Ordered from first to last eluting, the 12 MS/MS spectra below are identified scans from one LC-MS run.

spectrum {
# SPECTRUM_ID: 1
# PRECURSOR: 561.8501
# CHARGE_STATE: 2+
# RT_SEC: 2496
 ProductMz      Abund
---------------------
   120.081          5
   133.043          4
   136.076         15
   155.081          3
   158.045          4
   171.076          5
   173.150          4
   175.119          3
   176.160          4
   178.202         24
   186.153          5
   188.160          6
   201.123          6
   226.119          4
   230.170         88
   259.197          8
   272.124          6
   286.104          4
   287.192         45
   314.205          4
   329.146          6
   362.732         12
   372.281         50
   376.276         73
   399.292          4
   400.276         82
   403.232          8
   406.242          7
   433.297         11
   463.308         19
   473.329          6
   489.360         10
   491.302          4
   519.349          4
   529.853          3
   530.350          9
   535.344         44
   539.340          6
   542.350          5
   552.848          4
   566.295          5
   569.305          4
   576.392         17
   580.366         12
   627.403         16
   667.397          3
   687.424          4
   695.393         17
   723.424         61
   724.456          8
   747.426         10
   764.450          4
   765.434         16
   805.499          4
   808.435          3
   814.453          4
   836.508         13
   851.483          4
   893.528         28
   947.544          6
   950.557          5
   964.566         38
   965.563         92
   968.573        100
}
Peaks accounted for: 175.119 [y1 +R], 723.424 [y7], 836.508 [y8 +L], 287.192 [b1 +(tmt)-G], 400.276 [b2 +L], 627.403 [b5 +GVA], 259.197 [a1], 372.281 [a2], 552.848 [p-H2O++], 230.170 [intact tag]
Best match: (tmt)-GLGVAHLAR
How sure: probable, 95%
Could also be: nothing close
Elemental formula: C47[13C]4H88N15[15N]O12 | Error: -1.4 ppm

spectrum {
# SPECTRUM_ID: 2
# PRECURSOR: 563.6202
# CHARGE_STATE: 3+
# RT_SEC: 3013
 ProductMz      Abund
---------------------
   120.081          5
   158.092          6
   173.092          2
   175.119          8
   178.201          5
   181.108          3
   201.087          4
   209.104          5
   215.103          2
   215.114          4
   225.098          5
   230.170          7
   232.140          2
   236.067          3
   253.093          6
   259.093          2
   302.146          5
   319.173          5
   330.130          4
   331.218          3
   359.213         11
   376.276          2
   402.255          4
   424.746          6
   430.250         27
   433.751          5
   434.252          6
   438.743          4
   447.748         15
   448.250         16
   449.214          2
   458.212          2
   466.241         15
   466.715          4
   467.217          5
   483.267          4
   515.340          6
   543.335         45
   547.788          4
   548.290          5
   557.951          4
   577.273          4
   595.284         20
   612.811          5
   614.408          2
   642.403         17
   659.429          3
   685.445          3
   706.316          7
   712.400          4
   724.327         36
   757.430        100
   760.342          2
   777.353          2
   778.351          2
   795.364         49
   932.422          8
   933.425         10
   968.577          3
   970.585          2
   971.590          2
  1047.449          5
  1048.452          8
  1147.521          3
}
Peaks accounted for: 175.119 [y1 +R], 232.140 [y2 +G], 319.173 [y3 +S], 466.241 [y4 +F], 595.284 [y5 +E], 724.327 [y6 +E], 795.364 [y7 +A], 932.422 [y8 +H], 466.715 [y8++], 1047.449 [y9 +D], 359.213 [b1 +(tmt)-E], 430.250 [b2 +A], 543.335 [b3 +L], 642.403 [b4 +V], 757.430 [b5 +D], 447.748 [b6++ +H], 483.267 [b7++ +A], 547.788 [b8++ +E], 158.092 [y1-NH3], 215.114 [y2-NH3], 302.146 [y3-NH3], 449.214 [y4-NH3], 577.273 [y5-H2O], 706.316 [y6-H2O], 777.353 [y7-H2O], 438.743 [b6-H2O++], 331.218 [a1], 402.255 [a2], 515.340 [a3], 614.408 [a4], 173.092 [int AE-CO], 181.108 [int HA-CO], 201.087 [int AE], 209.104 [int HA], 215.103 [int VD], 225.098 [int DH-CO], 253.093 [int DH], 259.093 [int EE], 330.130 [int AEE], 120.081 [immonium F], 230.170 [intact tag], 448.250 [b6++ M+1]
Best match: (tmt)-EALVDHAEEFSGR
How sure: confident, 99%
Could also be: nothing close
Elemental formula: C70[13C]4H114N19[15N]O25 | Error: +1.1 ppm

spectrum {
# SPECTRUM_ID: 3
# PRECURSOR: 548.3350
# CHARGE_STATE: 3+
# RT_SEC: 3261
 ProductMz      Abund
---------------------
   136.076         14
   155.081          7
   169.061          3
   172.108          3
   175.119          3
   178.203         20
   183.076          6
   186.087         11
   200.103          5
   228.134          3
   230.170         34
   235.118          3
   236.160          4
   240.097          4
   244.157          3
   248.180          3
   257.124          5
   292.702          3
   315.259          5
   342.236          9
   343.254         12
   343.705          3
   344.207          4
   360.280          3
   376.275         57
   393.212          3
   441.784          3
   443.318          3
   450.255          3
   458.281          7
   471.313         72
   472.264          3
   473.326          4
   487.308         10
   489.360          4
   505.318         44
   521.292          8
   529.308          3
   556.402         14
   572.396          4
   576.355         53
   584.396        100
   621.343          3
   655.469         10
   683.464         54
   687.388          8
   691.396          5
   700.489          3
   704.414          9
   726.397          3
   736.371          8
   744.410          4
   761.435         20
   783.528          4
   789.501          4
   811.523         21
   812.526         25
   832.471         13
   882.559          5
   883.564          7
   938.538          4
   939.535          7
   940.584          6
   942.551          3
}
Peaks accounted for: 376.275 [y1 +K(tmt)], 505.318 [y2 +E], 576.355 [y3 +A], 704.414 [y4 +Q], 761.435 [y5 +G], 832.471 [y6 +A], 343.254 [b1 +(tmt)-L], 471.313 [b2 +Q], 584.396 [b3 +L], 683.464 [b4 +V], 811.523 [b5 +Q], 882.559 [b6 +A], 487.308 [y2-H2O], 244.157 [y2-H2O++], 687.388 [y4-NH3], 343.705 [y4-H2O++], 744.410 [y5-NH3], 315.259 [a1], 443.318 [a2], 556.402 [a3], 655.469 [a4], 783.528 [a5], 172.108 [int QA-CO], 186.087 [int GQ], 200.103 [int QA], 228.134 [int VQ], 257.124 [int QAG], 230.170 [intact tag]
Best match: (tmt)-LQLVQAGQAEK(tmt)
How sure: confident, 99%
Could also be: nothing close
Elemental formula: C67[13C]8H129N17[15N]2O21 | Error: +0.7 ppm

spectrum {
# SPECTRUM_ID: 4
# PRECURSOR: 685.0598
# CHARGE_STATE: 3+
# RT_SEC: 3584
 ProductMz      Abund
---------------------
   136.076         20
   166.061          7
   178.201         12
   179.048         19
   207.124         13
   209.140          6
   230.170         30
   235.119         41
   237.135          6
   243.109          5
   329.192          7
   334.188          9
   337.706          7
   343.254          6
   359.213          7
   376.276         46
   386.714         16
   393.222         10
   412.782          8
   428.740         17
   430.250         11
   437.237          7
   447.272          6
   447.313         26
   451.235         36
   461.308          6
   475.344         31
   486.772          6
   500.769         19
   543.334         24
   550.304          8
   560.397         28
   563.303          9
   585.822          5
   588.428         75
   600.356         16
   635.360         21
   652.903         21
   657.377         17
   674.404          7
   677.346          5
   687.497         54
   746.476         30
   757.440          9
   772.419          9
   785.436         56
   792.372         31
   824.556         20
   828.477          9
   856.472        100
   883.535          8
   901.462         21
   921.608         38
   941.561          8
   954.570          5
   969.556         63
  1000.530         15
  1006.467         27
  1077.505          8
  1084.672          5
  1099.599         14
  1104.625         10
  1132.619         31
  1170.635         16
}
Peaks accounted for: 376.276 [y1 +K(tmt)], 447.313 [y2 +A], 560.397 [y3 +I], 746.476 [y4 +W], 883.535 [y5 +H], 954.570 [y6 +A], 343.254 [b1 +(tmt)-L], 635.360 [b3 +YE], 772.419 [b4 +H], 386.714 [b4++], 901.462 [b5 +E], 451.235 [b5++], 1000.530 [b6 +V], 500.769 [b6++], 1099.599 [b7 +V], 550.304 [b7++], 1170.635 [b8 +A], 585.822 [b8++], 136.076 [immonium Y], 230.170 [intact tag]
Best match: (tmt)-LYEHEVVAHWIAK(tmt)
How sure: confident, 99%
Could also be: nothing close
Elemental formula: C92[13C]8H151N21[15N]2O23 | Error: +0.7 ppm
Probable second peptide in the scan: (tmt)-EALGGQALYPHVLVK(tmt) (3+, m/z 685.08): 430.250 [b2], 475.344 [y2], 543.334 [b3], 588.428 [y3], 600.356 [b4], 657.377 [b5], 687.497 [y4], 785.436 [b6], 824.556 [y5], 856.472 [b7], 921.608 [y6], 969.556 [b8], 1084.672 [y7], 1132.619 [b9]

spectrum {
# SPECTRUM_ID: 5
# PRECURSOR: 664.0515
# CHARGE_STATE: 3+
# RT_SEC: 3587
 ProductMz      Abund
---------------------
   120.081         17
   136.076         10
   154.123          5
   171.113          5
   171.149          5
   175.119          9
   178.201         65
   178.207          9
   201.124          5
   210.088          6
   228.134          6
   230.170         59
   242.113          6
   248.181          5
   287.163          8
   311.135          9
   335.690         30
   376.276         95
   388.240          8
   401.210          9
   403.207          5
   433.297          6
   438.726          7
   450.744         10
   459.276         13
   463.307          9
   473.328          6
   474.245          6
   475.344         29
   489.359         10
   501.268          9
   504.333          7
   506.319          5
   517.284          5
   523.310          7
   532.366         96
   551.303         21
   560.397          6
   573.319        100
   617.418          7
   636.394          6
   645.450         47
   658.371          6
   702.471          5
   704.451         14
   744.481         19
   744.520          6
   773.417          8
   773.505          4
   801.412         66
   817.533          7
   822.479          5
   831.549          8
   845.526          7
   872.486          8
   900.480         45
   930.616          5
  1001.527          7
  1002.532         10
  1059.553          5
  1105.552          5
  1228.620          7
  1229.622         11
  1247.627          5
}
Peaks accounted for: 376.276 [y1 +K(tmt)], 475.344 [y2 +V], 532.366 [y3 +G], 645.450 [y4 +L], 744.520 [y5 +V], 831.549 [y6 +S], 459.276 [b2 +(tmt)-TQ], 573.319 [b3 +N], 801.412 [b5 +PM], 900.480 [b6 +V], 1001.527 [b7 +T], 1228.620 [b10-H2O], 773.417 [a5], 872.486 [a6], 658.371 [p-NH3+++], 171.113 [int LG], 201.124 [int VT], 230.170 [intact tag]
Best match: (tmt)-TQNPMVTGTSVLGVK(tmt)
How sure: confident, 99%
Could also be: nothing close
Elemental formula: C81[13C]8H154N20[15N]2O26S | Error: -0.4 ppm

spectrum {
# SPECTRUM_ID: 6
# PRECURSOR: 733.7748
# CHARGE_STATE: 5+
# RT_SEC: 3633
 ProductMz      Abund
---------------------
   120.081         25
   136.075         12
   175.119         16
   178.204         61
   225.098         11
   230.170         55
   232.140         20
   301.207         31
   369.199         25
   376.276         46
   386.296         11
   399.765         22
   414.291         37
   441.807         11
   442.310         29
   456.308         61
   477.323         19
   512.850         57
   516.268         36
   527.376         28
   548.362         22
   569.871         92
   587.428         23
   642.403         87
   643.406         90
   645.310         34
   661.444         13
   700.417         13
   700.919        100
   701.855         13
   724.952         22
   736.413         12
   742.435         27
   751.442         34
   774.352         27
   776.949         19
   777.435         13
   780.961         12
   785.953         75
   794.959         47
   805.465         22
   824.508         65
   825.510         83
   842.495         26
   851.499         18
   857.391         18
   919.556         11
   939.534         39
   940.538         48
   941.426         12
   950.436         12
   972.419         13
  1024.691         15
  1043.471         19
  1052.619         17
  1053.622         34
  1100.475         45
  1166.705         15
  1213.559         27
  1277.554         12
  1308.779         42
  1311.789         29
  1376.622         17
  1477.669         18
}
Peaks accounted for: 175.119 [y1 +R], 232.140 [y2 +G], 369.199 [y3 +H], 516.268 [y4 +F], 645.310 [y5 +E], 774.352 [y6 +E], 1277.554 [y11], 587.428 [b1 +(tmt)-K(tmt)], 399.765 [b3++ +PN], 456.308 [b4++ +I], 1024.691 [b5 +I], 512.850 [b5++], 569.871 [b6++ +N], 643.406 [b7++ +F], 700.919 [b8++ +D], 751.442 [b9++ +T], 794.959 [b10++ +S], 851.499 [b11++ +L], 857.391 [y7-CH4SO], 972.419 [y8-CH4SO], 1100.475 [y10-CH4SO], 1213.559 [y11-CH4SO], 1376.622 [y12-CH4SO], 1477.669 [y13-CH4SO], 742.435 [b9-H2O++], 785.953 [b10-H2O++], 842.495 [b11-H2O++], 225.098 [int SH], 120.081 [immonium F], 136.075 [immonium Y], 230.170 [intact tag]
Best match: (tmt)-K(tmt)PNIINFDTSLPTSHTYLGADM(ox)EEFHGR
How sure: confident, 99%
Could also be: nothing close
Elemental formula: C157[13C]8H252N40[15N]2O50S | Error: -0.6 ppm

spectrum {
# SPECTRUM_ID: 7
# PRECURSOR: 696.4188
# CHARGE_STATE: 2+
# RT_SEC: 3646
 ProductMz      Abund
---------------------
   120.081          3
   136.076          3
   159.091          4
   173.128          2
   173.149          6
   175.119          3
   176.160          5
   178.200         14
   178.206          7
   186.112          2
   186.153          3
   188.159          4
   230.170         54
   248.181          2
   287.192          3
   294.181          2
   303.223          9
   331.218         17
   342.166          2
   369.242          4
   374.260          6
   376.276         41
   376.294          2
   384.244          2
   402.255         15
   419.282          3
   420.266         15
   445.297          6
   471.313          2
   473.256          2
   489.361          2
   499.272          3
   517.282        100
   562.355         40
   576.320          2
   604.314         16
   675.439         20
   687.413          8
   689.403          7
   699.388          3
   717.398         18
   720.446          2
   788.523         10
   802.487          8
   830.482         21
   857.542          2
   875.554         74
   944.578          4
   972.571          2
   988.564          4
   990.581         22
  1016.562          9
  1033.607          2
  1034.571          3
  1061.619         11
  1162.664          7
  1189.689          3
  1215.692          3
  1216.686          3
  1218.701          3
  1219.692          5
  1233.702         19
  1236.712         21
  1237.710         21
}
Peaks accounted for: 376.276 [y1 +K(tmt)], 562.355 [y2 +W], 675.439 [y3 +L], 788.523 [y4 +L], 875.554 [y5 +S], 517.282 [b3 +(tmt)-ESA], 604.314 [b4 +S], 717.398 [b5 +L], 830.482 [b6 +L], 1016.562 [b7 +W], 857.542 [y5-H2O], 499.272 [b3-H2O], 699.388 [b5-H2O], 331.218 [a1], 576.320 [a4], 689.403 [a5], 802.487 [a6], 988.564 [a7], 687.413 [p-H2O++], 159.091 [immonium W], 230.170 [intact tag]
Best match: (tmt)-ESASLLWK(tmt)
How sure: confident, 99%
Could also be: nothing close
Elemental formula: C59[13C]8H108N12[15N]2O17 | Error: +0.3 ppm

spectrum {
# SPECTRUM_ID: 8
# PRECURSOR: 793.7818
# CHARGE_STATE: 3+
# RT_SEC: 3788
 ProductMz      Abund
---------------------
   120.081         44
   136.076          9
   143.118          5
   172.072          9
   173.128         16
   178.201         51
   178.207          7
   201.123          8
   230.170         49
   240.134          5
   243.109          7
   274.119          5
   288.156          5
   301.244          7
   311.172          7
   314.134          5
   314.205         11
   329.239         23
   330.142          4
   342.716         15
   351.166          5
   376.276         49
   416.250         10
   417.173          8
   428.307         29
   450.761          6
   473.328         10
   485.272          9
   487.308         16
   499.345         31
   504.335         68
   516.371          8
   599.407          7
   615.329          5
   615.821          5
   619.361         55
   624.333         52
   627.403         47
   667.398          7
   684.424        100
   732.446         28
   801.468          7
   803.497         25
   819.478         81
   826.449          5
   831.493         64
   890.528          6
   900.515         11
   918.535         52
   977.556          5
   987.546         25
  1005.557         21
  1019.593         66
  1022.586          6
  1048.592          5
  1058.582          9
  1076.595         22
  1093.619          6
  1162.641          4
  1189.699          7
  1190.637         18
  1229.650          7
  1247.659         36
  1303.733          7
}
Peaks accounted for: 376.276 [y1 +K(tmt)], 504.335 [y2 +Q], 619.361 [y3 +D], 732.446 [y4 +L], 819.478 [y5 +S], 1019.593 [y7 +TV], 1189.699 [y9 +GI], 1303.733 [y10 +N], 329.239 [b1 +(tmt)-V], 428.307 [b2 +V], 499.345 [b3 +A], 627.403 [b4 +Q], 684.424 [b5 +G], 831.493 [b6 +F], 1005.557 [b8 +SS], 1076.595 [b9 +A], 1190.637 [b10 +N], 1247.659 [b11 +G], 487.308 [y2-NH3], 801.468 [y5-H2O], 667.398 [b5-NH3], 900.515 [b7-H2O], 987.546 [b8-H2O], 1058.582 [b9-H2O], 1229.650 [b11-H2O], 301.244 [a1], 599.407 [a4], 803.497 [a6], 977.556 [a8], 1162.641 [a10], 172.072 [int NG], 173.128 [int TV-CO], 201.123 [int TV], 243.109 [int ANG], 288.156 [int TVS], 314.205 [int ITV], 330.142 [int SANG], 120.081 [immonium F], 230.170 [intact tag]
Best match: (tmt)-VVAQGFSSANGITVSLDQK(tmt)
How sure: confident, 99%
Could also be: nothing close
Elemental formula: C99[13C]8H177N25[15N]2O33 | Error: +1.0 ppm

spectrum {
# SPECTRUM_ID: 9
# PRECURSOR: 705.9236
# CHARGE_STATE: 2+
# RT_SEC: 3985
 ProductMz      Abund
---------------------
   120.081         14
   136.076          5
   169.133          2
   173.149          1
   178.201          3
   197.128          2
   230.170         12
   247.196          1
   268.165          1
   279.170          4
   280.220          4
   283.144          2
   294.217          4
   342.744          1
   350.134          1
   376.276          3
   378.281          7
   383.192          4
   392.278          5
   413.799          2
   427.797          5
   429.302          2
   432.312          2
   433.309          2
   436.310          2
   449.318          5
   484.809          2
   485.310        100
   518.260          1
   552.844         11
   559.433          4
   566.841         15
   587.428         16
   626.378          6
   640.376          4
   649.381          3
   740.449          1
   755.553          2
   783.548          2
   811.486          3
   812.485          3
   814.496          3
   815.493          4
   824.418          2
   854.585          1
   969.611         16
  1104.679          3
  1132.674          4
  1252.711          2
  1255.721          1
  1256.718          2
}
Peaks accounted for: 279.170 [y2 +FL], 824.418 [y7], 587.428 [b1 +(tmt)-K(tmt)], 783.548 [b3 +PV], 854.585 [b4 +A], 427.797 [b4++], 969.611 [b5 +D], 485.310 [b5++], 1132.674 [b6 +Y], 566.841 [b6++], 640.376 [b7++ +F], 559.433 [a1], 755.553 [a3], 1104.679 [a6], 169.133 [int PV-CO], 197.128 [int PV], 268.165 [int PVA], 350.134 [int ADY], 383.192 [int PVAD], 120.081 [immonium F], 136.076 [immonium Y], 230.170 [intact tag]
Best match: (tmt)-K(tmt)PVADYFL
How sure: confident, 99%
Could also be: nothing close
Elemental formula: C63[13C]8H109N11[15N]2O16 | Error: +0.2 ppm

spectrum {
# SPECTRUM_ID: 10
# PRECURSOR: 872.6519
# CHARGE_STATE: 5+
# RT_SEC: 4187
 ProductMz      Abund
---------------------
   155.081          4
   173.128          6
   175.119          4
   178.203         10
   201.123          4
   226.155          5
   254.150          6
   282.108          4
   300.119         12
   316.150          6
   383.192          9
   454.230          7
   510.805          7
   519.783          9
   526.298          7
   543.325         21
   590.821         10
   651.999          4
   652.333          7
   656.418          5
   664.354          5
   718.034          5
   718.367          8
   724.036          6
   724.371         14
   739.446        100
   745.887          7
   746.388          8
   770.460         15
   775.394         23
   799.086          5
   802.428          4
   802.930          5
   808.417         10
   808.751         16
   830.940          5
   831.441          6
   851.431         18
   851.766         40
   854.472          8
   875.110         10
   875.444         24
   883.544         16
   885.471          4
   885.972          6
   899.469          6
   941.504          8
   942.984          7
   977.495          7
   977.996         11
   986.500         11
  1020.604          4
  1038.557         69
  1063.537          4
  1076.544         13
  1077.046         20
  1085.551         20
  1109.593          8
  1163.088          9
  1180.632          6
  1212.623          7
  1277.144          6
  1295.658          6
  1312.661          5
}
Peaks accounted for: 175.119 [y1 +R], 543.325 [y5], 739.446 [y7 +PV], 854.472 [y8 +D], 941.504 [y9 +S], 1038.557 [y10 +P], 519.783 [y10++], 1109.593 [y11 +A], 1295.658 [y13 +DA], 656.418 [b4], 770.460 [b5 +N], 883.544 [b6 +I], 1020.604 [b7 +H], 510.805 [b7++], 1180.632 [b8 +C(cam)], 590.821 [b8++], 664.354 [b9++ +F], 745.887 [b10++ +Y], 802.428 [b11++ +L], 830.940 [b12++ +G], 899.469 [b13++ +H], 942.984 [b14++ +S], 986.500 [b15++ +S], 1085.551 [b17++ +PT], 724.036 [b17+++], 775.394 [b19+++ +PG], 808.417 [b20+++ +V], 851.431 [b21+++ +E], 875.110 [b22+++ +A], 526.298 [y5-NH3], 977.495 [b15-H2O++], 977.996 [b15-NH3++], 1076.544 [b17-H2O++], 1077.046 [b17-NH3++], 155.081 [int PG], 173.128 [int SL-CO], 201.123 [int SL], 254.150 [int PGV], 282.108 [int PSD-H2O], 300.119 [int PSD], 316.150 [int SLD], 383.192 [int SPTP], 454.230 [int PGVEA], 724.371 [b17+++ M+1], 746.388 [b10++ M+1], 802.930 [b11++ M+1], 808.751 [b20+++ M+1], 831.441 [b12++ M+1], 851.766 [b21+++ M+1], 875.444 [b22+++ M+1]
Best match: (tmt)-LLAENIHC(cam)FYLGHSSPTPGVEALGASLDAAPSDPVPASLR
How sure: confident, 99%
Could also be: nothing close
Elemental formula: C191[13C]4H305N50[15N]O60S | Error: +0.5 ppm

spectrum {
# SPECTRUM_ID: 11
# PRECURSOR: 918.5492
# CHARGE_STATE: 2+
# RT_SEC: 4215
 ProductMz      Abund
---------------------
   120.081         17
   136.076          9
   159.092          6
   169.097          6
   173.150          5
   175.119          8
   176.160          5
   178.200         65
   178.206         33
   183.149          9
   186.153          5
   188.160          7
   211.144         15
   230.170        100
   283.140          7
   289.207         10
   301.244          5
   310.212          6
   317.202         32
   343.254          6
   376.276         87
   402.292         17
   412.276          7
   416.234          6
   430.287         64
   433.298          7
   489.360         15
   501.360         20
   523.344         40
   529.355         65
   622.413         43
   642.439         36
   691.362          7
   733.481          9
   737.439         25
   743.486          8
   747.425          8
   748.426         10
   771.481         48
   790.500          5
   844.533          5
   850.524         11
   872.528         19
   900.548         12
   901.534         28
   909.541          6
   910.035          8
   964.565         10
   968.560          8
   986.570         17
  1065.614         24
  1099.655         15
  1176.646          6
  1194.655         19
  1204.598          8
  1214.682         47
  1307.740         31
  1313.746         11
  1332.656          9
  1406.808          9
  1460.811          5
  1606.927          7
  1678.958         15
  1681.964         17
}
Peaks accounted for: 376.276 [y1 +K(tmt)], 523.344 [y2 +F], 622.413 [y3 +V], 737.439 [y4 +D], 850.524 [y5 +L], 964.565 [y6 +N], 1065.614 [y7 +T], 1194.655 [y8 +E], 1307.740 [y9 +L], 1406.808 [y10 +V], 317.202 [b1 +(tmt)-S], 430.287 [b2 +L], 529.355 [b3 +V], 642.439 [b4 +L], 771.481 [b5 +E], 872.528 [b6 +T], 986.570 [b7 +N], 1099.655 [b8 +L], 1214.682 [b9 +D], 1313.746 [b10 +V], 1460.811 [b11 +F], 1176.646 [y8-H2O], 412.276 [b2-H2O], 968.560 [b7-H2O], 289.207 [a1], 402.292 [a2], 501.360 [a3], 743.486 [a5], 844.533 [a6], 909.541 [p-H2O++], 910.035 [p-NH3++], 120.081 [immonium F], 230.170 [intact tag]
Best match: (tmt)-SLVLETNLDVFK(tmt)
How sure: confident, 99%
Could also be: nothing close
Elemental formula: C79[13C]8H144N16[15N]2O24 | Error: +1.6 ppm

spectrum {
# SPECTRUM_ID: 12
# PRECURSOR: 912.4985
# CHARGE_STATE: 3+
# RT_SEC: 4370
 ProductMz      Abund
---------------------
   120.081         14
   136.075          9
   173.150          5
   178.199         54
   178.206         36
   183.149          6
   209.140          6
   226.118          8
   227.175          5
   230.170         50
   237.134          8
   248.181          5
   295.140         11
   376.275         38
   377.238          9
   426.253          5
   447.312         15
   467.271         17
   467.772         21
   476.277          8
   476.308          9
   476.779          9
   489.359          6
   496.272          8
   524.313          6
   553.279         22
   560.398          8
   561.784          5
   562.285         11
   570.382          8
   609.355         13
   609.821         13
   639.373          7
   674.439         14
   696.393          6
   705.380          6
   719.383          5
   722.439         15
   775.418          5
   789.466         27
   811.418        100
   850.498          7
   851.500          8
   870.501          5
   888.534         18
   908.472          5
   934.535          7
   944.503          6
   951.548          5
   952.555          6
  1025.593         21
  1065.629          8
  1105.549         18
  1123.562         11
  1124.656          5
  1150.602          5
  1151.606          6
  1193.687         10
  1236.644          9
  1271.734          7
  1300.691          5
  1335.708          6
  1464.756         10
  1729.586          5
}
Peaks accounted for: 376.275 [y1 +K(tmt)], 447.312 [y2 +A], 560.398 [y3 +L], 674.439 [y4 +N], 789.466 [y5 +D], 888.534 [y6 +V], 1025.593 [y7 +H], 1124.656 [y8 +V], 1271.734 [y9 +F], 377.238 [b1 +(tmt)-F], 476.308 [b2 +V], 639.373 [b3 +Y], 696.393 [b4 +G], 811.418 [b5 +D], 908.472 [b6 +P], 1123.562 [b8 +QS], 1236.644 [b9 +L], 1335.708 [b10 +V], 1464.756 [b11 +E], 1105.549 [b8-H2O], 209.140 [int VH-CO], 226.118 [int PQ], 237.134 [int VH], 120.081 [immonium F], 136.075 [immonium Y], 230.170 [intact tag]
Best match: (tmt)-FVYGDPQSLVEFVHVDNLAK(tmt)
How sure: confident, 99%
Could also be: nothing close
Elemental formula: C122[13C]8H197N27[15N]2O35 | Error: +0.0 ppm

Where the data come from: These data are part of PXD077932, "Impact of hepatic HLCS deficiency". organism=Mus musculus. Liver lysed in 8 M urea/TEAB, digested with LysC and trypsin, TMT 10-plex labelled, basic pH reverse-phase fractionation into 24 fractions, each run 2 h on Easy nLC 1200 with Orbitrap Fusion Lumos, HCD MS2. Sample details: run type: fraction series; material: liver; genotype: Hlcs floxed; time: 24 h fasted; tmt mix: eGFP-injected control and iCre-injected Hlcs liver knockout; fraction: 10. Cleavage enzyme: trypsin. Spectra were acquired by HCD fragmentation; the instrument was Orbitrap Fusion Lumos.